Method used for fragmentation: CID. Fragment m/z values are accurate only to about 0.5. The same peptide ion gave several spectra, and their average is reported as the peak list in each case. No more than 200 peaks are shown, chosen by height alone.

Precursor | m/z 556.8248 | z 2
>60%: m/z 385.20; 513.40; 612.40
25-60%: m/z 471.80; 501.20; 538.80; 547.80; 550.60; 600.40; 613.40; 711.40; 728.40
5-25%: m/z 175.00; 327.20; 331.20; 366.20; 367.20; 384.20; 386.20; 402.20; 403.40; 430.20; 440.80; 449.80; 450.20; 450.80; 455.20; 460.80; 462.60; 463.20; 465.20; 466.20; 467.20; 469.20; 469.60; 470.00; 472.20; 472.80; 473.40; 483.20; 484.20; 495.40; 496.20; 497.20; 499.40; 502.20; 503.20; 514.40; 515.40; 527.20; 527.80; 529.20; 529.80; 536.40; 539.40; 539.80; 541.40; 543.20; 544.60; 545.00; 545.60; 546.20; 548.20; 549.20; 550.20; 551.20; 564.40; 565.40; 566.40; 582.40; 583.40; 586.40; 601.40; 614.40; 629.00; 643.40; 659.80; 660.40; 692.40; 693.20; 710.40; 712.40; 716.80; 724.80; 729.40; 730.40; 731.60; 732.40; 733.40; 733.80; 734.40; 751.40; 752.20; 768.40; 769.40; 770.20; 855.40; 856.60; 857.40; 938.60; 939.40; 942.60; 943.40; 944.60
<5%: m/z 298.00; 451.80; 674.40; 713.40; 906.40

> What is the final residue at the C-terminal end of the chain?
Arginine, i.e. R.

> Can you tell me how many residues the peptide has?
Its length is 11 residues.

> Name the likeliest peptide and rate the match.
GISSGVVQPLR
Match probability: 0.99

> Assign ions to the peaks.
175.00: y1 +R, 385.20: y3 +PL, 513.40: y4 +Q, 612.40: y5 +V, 768.40: y7 +GV, 855.40: y8 +S, 942.60: y9 +S, 402.20: b5, 501.20: b6 +V, 600.40: b7 +V, 728.40: b8 +Q, 938.60: b10 +PL, 367.20: y3-H2O, 495.40: y4-H2O, 751.40: y7-NH3, 327.20: b4-H2O, 384.20: b5-H2O, 483.20: b6-H2O, 582.40: b7-H2O, 710.40: b8-H2O, 711.40: y6 or b8-NH3, 547.80: prec-H2O^2, 386.20: y3 iso1, 502.20: b6 iso1, 514.40: y4 iso1, 583.40: b7-H2O iso1, 601.40: b7 iso1, 613.40: y5 iso1, 729.40: b8 iso1, 939.40: b10 iso1, 943.40: y9 iso1

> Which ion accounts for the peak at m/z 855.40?
The peak at m/z 855.40 is the ion y8, which here means the last 8 residues (SGVVQPLR), charge 1+.

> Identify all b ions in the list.
b5, b6, b7, b8 and b10.

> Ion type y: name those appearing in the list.
y1, y3, y4, y5, y7, y8 and y9.